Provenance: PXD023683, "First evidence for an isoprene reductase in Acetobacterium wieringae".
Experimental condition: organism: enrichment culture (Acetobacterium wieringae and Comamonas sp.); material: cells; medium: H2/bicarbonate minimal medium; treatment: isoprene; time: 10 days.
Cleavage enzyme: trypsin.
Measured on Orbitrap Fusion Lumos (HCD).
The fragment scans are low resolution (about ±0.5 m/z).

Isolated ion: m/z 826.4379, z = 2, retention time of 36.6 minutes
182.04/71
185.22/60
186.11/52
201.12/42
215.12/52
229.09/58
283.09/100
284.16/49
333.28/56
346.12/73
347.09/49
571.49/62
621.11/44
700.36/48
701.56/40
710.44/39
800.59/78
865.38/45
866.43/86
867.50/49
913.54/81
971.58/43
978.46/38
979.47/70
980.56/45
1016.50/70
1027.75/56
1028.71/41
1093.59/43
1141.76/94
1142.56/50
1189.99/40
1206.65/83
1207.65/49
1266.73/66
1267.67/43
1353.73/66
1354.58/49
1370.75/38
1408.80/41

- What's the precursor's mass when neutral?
  1650.861 Da; that is (m/z − 1.00728) times 2.

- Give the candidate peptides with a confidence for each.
  1) GLFGKPTVLNNVETY	near certain

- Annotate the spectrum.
  y2+ at 283.09, b11+ at 1141.76, b9+ at 913.54, b8+ at 800.59, y1+ at 182.04, b11++ at 571.49, b10+ at 1027.75, b11+ M+1 at 1142.56, b12++ at 621.11, b10+ M+1 at 1028.71

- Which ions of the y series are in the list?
  y1 and y2.